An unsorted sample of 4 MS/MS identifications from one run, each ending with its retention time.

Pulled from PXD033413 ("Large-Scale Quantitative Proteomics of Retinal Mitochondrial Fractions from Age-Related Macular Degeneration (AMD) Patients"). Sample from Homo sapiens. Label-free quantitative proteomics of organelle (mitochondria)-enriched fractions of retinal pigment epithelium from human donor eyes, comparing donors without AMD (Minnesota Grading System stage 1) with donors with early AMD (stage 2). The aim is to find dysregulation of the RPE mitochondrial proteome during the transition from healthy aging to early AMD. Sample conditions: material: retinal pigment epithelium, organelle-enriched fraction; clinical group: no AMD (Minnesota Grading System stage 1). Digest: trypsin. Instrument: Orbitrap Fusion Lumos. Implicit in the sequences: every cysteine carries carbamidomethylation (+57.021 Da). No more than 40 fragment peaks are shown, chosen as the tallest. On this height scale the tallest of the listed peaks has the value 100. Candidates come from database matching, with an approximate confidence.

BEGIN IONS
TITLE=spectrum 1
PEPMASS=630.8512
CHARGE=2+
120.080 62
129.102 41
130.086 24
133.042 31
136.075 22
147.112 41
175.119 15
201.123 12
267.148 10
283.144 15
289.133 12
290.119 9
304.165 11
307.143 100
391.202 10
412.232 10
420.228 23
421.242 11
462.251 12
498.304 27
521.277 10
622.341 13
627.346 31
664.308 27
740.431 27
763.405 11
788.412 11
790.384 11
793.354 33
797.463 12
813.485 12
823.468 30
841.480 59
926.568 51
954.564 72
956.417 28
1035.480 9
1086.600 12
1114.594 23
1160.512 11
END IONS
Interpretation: RILDELTLCK
Assignment confidence: high, 99%
Peak labels:
y1-H2O: 129.102
y1-NH3: 130.086
imm(C(cam)): 133.042
y1: 147.112
y2-H2O: 289.133
y2-NH3: 290.119
y2: 307.143
y3: 420.228
b7^2: 421.242
b4: 498.304
y4: 521.277
precursor-NH3^2: 622.341
b5: 627.346
b6: 740.431
y6: 763.405
a7: 813.485
b7-H2O: 823.468
b7: 841.480
a8: 926.568
b8: 954.564
a9: 1086.600
b9: 1114.594
tR = 61.5 min

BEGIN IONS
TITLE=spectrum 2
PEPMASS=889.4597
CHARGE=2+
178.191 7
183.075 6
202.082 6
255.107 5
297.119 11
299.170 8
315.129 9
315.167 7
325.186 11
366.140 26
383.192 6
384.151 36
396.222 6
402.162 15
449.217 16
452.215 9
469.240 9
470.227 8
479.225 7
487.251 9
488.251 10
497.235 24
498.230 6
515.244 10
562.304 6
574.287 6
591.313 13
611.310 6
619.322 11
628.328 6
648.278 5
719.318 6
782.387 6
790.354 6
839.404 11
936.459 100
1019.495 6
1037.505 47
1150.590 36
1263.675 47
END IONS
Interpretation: EANSIIITPGYGLCAAK
Assignment confidence: high, 99%
Peak labels:
b2-H2O: 183.075
internal NS: 202.082
b3-H2O: 297.119
b3: 315.129
internal NSI: 315.167
b4-H2O: 384.151
b4: 402.162
y4: 449.217
a5: 487.251
internal PGYGL: 488.251
b5-H2O: 497.235
b5: 515.244
y5: 562.304
y6: 619.322
b6: 628.328
internal PGYGLC: 648.278
y7: 782.387
y8: 839.404
y9: 936.459
y10-H2O: 1019.495
y10: 1037.505
y11: 1150.590
y12: 1263.675
tR = 88.0 min

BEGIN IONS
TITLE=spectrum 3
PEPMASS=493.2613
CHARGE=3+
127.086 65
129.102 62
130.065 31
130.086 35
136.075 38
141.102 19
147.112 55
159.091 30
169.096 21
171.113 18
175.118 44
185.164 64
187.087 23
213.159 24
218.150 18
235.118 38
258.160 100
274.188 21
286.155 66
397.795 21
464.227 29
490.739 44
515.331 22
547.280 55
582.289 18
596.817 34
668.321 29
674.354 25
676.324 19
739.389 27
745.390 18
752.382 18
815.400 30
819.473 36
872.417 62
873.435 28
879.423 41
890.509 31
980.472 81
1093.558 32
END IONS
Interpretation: VWVLTGDKMETAK
Assignment confidence: high, 99%
Peak labels:
y1-H2O: 129.102
y1-NH3: 130.086
y1: 147.112
imm(W): 159.091
internal VL-CO: 185.164
internal VL: 213.159
y2: 218.150
a2: 258.160
b2: 286.155
y9^2: 490.739
y10^2: 547.280
y11^2: 596.817
precursor^2: 739.389
y8: 879.423
y9: 980.472
y10: 1093.558
tR = 54.0 min

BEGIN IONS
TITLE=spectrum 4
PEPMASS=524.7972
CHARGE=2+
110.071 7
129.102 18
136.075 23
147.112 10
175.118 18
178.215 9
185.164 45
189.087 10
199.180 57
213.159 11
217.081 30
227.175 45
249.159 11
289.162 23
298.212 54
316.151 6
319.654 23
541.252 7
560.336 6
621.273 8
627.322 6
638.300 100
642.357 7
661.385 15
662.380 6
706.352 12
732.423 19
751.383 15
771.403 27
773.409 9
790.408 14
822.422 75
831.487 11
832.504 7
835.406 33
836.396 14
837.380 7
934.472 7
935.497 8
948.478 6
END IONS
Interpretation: IIALPHDNR
Assignment confidence: high, 99%
Peak labels:
imm(H): 110.071
y1: 175.118
a2: 199.180
b2: 227.175
y2: 289.162
b3: 298.212
y5^2: 319.654
y4: 541.252
y5-NH3: 621.273
y5: 638.300
y6: 751.383
y7: 822.422
y8: 935.497
Probably co-isolated: SEVATLTAAGK [z=2] - y1 147.112, b2 217.081, b3 316.151, y6 560.336, y7 661.385, y8 732.423
tR = 30.9 min